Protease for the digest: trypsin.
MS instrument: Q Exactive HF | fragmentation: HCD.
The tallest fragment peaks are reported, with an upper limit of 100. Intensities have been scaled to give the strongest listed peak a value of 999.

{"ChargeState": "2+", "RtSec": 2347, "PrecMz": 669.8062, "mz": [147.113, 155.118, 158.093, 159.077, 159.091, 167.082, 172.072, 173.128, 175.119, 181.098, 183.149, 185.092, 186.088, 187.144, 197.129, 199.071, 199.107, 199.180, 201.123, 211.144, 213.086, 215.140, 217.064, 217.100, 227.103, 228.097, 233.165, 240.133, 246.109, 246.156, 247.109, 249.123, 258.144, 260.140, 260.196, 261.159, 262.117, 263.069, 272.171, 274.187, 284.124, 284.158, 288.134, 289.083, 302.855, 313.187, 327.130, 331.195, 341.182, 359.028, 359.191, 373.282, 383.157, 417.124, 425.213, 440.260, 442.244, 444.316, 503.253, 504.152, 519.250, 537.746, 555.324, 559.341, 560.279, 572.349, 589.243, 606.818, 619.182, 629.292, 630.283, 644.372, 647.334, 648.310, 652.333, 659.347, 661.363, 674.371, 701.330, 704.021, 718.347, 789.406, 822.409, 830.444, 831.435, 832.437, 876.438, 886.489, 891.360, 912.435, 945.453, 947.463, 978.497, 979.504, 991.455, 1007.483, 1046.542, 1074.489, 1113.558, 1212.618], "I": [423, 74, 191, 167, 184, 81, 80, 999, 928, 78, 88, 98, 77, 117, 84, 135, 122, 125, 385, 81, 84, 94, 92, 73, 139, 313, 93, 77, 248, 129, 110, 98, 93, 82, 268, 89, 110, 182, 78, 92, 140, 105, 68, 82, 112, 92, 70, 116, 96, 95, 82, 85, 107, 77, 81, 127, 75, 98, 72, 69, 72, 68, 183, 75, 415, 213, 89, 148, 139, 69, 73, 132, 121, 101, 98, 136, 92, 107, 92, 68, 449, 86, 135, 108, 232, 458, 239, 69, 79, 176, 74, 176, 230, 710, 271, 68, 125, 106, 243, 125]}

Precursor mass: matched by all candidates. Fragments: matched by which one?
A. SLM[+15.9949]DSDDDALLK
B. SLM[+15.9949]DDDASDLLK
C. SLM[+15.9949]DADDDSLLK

Pick A, SLM[+15.9949]DSDDDALLK. The b and y ions that match come to 10 for A, 6 for B and 6 for C.

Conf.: high, 99%
Fragment ions:
173.13,a2
147.11,y1
201.12,b2
991.46,y9
260.20,y2
876.44,y8
674.37,y6
1074.49,y10-CH4SO
284.16,b3-CH4SO
444.32,y4
789.41,y7
373.28,y3
559.34,y5